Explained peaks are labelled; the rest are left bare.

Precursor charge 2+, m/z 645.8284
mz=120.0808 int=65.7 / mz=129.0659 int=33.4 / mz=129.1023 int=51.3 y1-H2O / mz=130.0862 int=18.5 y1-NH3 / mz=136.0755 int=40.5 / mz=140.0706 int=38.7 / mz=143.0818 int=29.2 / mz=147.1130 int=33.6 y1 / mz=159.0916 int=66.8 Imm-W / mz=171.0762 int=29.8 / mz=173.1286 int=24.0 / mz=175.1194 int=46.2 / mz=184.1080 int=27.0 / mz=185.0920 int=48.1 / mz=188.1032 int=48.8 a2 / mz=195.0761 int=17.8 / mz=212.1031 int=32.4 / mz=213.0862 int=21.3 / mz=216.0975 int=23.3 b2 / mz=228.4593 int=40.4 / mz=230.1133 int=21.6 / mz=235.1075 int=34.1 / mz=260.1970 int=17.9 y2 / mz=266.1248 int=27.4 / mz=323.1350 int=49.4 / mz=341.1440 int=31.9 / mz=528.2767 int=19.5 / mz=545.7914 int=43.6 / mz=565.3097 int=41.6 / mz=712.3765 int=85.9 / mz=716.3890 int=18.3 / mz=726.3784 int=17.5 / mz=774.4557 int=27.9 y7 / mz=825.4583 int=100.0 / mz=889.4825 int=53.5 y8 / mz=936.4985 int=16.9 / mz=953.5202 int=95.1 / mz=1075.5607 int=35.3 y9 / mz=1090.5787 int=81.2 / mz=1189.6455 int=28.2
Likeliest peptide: NTWDCGLQILK (confident, 99%)
PTMs: none | Formula: C57H91N15O17S | Monoisotopic mass: 1289.6438 Da | Cleavages seen: 5 of 10 | Species: Homo sapiens | Neutral mass: 1289.642 Da | Order not shown by the fragments: N1-T2, C5-I9
Probably co-isolated: QTQATTLVHQIFGGYLR (3+), giving y1 175.12, b2 230.11, y5 565.31, y6 712.38, y7 825.46, y8 953.52, y9 1090.58, y10 1189.65

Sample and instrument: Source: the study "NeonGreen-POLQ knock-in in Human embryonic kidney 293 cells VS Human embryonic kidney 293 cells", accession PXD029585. This sample is of Homo sapiens origin. Sample conditions: strain: HEK-293T; material: nuclear extract; extract: mNeonGreen-Trap immunoprecipitation. For digestion, trypsin was used. Note that the data were acquired on Orbitrap Exploris 480 with HCD fragmentation.